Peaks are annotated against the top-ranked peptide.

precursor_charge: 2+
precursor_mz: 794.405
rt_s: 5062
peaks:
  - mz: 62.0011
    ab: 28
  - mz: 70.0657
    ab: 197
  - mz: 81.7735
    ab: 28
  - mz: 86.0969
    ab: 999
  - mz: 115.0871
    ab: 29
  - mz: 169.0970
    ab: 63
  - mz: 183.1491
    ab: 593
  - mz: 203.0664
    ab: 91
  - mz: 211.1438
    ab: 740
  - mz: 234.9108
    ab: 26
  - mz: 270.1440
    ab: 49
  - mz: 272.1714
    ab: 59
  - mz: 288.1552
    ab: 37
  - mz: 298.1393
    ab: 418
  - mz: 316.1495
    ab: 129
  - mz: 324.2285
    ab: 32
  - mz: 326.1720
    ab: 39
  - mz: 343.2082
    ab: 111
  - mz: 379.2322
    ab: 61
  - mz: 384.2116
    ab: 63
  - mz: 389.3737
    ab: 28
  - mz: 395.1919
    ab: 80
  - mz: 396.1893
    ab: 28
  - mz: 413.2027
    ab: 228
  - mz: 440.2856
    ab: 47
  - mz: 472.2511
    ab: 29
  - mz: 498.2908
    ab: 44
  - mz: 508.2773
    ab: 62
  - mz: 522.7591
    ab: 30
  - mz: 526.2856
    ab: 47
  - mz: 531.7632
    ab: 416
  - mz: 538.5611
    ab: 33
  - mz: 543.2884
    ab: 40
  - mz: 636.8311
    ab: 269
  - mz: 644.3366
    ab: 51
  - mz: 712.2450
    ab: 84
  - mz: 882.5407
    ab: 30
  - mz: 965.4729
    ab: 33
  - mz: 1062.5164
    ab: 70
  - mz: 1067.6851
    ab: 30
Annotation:
y2 +PR: 272.1714
y3 +A: 343.2082
y4 +E: 472.2511
y5 +A: 543.2884
y6 +T: 644.3366
y9 +ASY: 965.4729
y10 +P: 1062.5164
y10++: 531.7632
y12++ +PL: 636.8311
b2 +DS: 203.0664
b3 +I: 316.1495
b4 +P: 413.2027
b5 +L: 526.2856
y10-H2O++: 522.7591
b3-H2O: 298.1393
b4-H2O: 395.1919
b5-H2O: 508.2773
a3: 288.1552
a5: 498.2908
int(PA): 169.0970
int(IP-CO): 183.1491
int(IP): 211.1438
int(IPL): 324.2285
int(PLPA): 379.2322
immonium P: 70.0657
immonium L/I: 86.0969
Possible identities:
  DSIPLPASYTAEAPR | 0.99
Chemical formula: C70H110N18O24
Calculated mass: 1586.7940 Da
Intensity explained: 90%
Bonds covered: 10 of 14
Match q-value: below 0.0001
Protein match: Large subunit ribosomal protein L13e (CNAG_06095, J9W2G5)
Position in protein: 149-163
Taxon: Cryptococcus neoformans
Residues the ladder does not order: D1-S2, A7-Y9, P14-R15

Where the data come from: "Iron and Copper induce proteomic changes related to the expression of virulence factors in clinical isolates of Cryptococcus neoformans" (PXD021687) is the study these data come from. The sample material stems from Cryptococcus neoformans VNI. The study asks how combined iron and copper exposure changes the cytoplasmic proteome of two clinical isolates of Cryptococcus neoformans var. grubii VNI with high and low pathogenicity. Each isolate was grown in minimal medium with or without 50 µM iron plus 500 µM copper, in four biological replicates, and the conditions were compared by label-free quantitative proteomics. Recorded for this sample: strain: clinical isolate 2807 (VNI); material: cytoplasmic protein extract of yeast cells; medium: minimal medium. Peptides were generated by digestion with trypsin. Analysis was carried out on Q Exactive HF.